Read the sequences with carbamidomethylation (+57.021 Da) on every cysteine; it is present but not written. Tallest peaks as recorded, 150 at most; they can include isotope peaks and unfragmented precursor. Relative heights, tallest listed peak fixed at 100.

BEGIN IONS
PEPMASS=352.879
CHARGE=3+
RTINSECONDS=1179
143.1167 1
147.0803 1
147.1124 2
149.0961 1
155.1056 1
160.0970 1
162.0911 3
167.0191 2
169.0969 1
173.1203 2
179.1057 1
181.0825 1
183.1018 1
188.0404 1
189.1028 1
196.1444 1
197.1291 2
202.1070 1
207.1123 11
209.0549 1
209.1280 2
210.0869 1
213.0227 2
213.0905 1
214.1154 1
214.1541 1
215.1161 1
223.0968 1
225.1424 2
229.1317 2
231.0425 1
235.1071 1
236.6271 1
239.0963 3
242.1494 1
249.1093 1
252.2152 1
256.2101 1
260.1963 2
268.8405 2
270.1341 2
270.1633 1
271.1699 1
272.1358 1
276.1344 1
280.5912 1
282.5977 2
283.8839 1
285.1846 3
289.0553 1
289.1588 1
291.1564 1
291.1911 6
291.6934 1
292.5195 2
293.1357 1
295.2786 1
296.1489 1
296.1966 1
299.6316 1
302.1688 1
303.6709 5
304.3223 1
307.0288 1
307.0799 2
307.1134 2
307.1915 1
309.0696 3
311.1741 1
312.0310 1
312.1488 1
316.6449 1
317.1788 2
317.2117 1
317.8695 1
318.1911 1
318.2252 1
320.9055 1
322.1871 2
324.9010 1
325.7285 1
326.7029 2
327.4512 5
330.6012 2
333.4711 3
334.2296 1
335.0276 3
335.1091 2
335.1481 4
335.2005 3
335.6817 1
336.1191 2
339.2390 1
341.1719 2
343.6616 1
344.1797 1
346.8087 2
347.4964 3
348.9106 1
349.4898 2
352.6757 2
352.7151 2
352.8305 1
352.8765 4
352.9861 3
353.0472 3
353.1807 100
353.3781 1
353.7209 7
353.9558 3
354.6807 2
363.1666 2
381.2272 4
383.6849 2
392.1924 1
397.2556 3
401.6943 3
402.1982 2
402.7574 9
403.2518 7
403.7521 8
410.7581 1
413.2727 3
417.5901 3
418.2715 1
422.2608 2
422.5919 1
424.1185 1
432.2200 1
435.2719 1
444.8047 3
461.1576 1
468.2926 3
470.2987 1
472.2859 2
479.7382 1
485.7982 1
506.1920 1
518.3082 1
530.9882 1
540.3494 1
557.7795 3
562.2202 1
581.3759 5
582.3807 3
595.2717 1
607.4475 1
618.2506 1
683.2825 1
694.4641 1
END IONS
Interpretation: SFQIIAHLK
Probability: 0.99
Elemental formula: C50H81N13O12
Cleavages seen: 7 of 8
Source protein: Inhibitor of nuclear factor kappa-B kinase-interacting protein (IKBIP, Q70UQ0)
Organism: Homo sapiens
Matched peaks: y1 = 147.1124; a2 = 207.1123; b2 = 235.1071; y2 = 260.1963; y5++ = 291.1911; y5++ M+1 = 291.6934; precursor+++ = 352.8765; b3 = 363.1666; y3 = 397.2556; y7-NH3++ = 403.2518; y4 = 468.2926; y5 = 581.3759; y5 M+1 = 582.3807; y6 = 694.4641

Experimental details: The sample was prepared from Homo sapiens. Sample conditions: treatment: vehicle (DMSO). Proteolysis: trypsin. These are HCD spectra acquired on Orbitrap Fusion Lumos.